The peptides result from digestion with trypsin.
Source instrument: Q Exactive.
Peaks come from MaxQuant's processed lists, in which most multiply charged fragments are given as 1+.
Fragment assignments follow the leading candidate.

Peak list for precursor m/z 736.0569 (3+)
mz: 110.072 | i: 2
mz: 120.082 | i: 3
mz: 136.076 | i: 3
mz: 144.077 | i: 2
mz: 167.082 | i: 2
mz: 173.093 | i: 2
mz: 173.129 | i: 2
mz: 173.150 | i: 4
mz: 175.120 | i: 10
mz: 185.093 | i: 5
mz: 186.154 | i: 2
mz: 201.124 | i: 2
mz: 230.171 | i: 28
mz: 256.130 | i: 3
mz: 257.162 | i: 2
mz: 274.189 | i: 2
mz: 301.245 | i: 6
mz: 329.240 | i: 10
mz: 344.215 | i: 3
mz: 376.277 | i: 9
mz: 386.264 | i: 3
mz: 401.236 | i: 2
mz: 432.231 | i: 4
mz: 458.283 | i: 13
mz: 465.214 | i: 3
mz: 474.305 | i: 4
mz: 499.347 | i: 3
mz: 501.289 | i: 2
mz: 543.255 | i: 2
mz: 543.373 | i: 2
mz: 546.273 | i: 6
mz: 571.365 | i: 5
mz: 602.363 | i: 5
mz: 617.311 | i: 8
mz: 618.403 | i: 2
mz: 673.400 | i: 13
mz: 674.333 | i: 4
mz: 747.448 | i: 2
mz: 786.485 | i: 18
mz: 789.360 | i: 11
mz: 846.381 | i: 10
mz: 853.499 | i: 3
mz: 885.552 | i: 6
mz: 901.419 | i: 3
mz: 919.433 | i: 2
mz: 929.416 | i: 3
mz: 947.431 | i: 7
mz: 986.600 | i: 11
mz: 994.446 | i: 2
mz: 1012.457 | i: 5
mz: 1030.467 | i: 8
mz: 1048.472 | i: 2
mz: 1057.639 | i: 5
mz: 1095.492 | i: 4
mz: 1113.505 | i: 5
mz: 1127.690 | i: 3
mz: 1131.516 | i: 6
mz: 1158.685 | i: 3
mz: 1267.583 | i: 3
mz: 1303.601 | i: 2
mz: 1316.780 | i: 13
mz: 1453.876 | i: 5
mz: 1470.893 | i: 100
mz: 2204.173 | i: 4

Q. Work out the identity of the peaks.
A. 175.120 is y1, 230.171 is whole tag, 257.162 is y2-17, 274.189 is y2, 432.231 is b2, 474.305 is y4, 546.273 is b3, 602.363 is y5, 617.311 is b4, 673.400 is y6, 674.333 is b5, 786.485 is y7, 789.360 is b6, 846.381 is b7, 885.552 is y8, 919.433 is a8, 929.416 is b8-18, 947.431 is b8, 986.600 is y9, 1030.467 is b9-18, 1048.472 is b9, 1057.639 is y10, 1131.516 is b10-18, 1158.685 is y11, 1303.601 is b12-18

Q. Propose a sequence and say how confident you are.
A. [TMT6plex]-SDNAGDGTTTATVLAQSIVR, 0.99

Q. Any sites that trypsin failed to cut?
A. Zero.

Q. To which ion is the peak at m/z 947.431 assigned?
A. m/z 947.431 represents b8, namely the first 8 residues (SDNAGDGT), charge 1+.